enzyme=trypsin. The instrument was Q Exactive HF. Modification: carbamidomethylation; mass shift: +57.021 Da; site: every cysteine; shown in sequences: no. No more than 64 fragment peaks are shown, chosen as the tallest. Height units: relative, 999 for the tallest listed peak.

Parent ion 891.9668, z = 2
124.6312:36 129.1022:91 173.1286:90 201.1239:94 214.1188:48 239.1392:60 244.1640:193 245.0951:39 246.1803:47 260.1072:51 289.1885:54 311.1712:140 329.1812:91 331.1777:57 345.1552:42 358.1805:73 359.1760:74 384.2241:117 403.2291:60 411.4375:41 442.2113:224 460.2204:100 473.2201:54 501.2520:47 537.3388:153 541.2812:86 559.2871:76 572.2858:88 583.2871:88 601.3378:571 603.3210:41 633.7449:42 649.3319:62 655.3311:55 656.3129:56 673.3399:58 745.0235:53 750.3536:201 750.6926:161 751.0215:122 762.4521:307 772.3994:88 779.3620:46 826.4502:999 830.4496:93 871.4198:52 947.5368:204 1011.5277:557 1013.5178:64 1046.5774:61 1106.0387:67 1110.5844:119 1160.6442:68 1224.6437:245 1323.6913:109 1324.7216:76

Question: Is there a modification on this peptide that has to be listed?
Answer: Modified: yes (oxidation on M15).

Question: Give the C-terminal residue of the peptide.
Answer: Lysine, written K.

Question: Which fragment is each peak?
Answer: y2 +PK at 244.1640; y5 +PM(ox)L at 601.3378; y8 +PGA at 826.4502; y10 +GQ at 1011.5277; y11 +V at 1110.5844; y12 +N at 1224.6437; y13 +V at 1323.6913; b2 +SI at 201.1239; b4 +AG at 329.1812; b5 +M at 460.2204; b6 +V at 559.2871; b7 +N at 673.3399; b8 +V at 772.3994; y1-H2O at 129.1022; y5-CH4SO at 537.3388; y8-CH4SO at 762.4521; y12-CH4SO at 1160.6442; b4-H2O at 311.1712; b5-H2O at 442.2113; b6-H2O at 541.2812; b7-H2O at 655.3311; b7-NH3 at 656.3129; a2 at 173.1286; internal VN at 214.1188; internal PM(ox) at 245.0951; internal AGM at 260.1072; internal PM(ox)L at 358.1805; internal AGMV at 359.1760; internal PGAPM(ox)L at 583.2871

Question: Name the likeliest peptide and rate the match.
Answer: SIAGMVNVGQPGAPM(ox)LPK
Confidence in the match: 99%